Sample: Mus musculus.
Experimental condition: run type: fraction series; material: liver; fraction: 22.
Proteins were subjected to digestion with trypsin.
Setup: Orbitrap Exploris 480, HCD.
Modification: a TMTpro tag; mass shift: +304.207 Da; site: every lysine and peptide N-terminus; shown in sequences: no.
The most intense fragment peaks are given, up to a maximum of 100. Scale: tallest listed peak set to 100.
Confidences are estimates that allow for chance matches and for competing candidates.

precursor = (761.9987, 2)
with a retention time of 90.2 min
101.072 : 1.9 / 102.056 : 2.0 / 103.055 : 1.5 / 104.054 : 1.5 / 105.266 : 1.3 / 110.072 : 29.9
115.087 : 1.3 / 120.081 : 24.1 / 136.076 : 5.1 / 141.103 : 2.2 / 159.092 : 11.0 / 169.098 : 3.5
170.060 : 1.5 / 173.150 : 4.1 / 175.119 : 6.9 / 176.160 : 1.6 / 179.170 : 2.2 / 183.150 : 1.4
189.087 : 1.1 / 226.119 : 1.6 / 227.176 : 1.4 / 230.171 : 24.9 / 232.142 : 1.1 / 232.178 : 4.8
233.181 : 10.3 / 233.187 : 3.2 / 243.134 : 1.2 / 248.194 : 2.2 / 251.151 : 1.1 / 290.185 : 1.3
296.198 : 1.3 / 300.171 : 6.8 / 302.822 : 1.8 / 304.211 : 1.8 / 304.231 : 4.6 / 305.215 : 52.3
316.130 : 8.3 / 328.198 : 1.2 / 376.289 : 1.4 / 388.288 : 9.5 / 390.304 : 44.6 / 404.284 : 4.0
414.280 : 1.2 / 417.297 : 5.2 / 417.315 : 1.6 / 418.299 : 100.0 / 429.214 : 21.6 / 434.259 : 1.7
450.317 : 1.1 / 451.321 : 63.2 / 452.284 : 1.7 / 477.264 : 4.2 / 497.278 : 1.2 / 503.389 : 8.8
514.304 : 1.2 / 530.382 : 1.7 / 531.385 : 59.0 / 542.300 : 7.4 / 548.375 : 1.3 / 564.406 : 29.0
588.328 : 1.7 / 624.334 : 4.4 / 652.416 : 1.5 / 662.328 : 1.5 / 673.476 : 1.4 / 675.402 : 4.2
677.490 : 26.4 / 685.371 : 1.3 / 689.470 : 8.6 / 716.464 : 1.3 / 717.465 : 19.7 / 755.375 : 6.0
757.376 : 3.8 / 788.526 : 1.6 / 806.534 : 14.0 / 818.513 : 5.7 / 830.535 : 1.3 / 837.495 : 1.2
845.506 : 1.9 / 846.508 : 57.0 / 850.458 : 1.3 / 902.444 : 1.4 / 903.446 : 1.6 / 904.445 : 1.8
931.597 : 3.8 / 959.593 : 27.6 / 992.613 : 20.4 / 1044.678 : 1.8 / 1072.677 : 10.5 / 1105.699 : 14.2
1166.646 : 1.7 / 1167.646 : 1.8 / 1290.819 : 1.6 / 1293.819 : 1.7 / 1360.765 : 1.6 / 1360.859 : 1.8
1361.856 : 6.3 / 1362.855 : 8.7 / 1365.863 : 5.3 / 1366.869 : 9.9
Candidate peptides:
#1 IIWELIK [50%]
#2 LIWEILK [50%]
These differ only by I and L, which have the same mass.
Precursor neutral mass: 1521.983 Da
Labelled peaks for the leading candidate:
- immonium E, 102.056
- immonium W, 159.092
- internal LI, 227.176
- internal EL, 243.134
- internal IW, 300.171
- cleaved tag, 305.215
- internal WE, 316.130
- a1, 390.304
- b1, 418.299
- internal IWE, 429.214
- y1, 451.321
- a2, 503.389
- b2, 531.385
- internal IWEL, 542.300
- y2, 564.406
- y3, 677.490
- a3, 689.470
- b3, 717.465
- y4-18, 788.526
- y4, 806.534
- a4, 818.513
- b4, 846.508
- a5, 931.597
- b5, 959.593
- y5, 992.613
- a6, 1044.678
- b6, 1072.677
- y6, 1105.699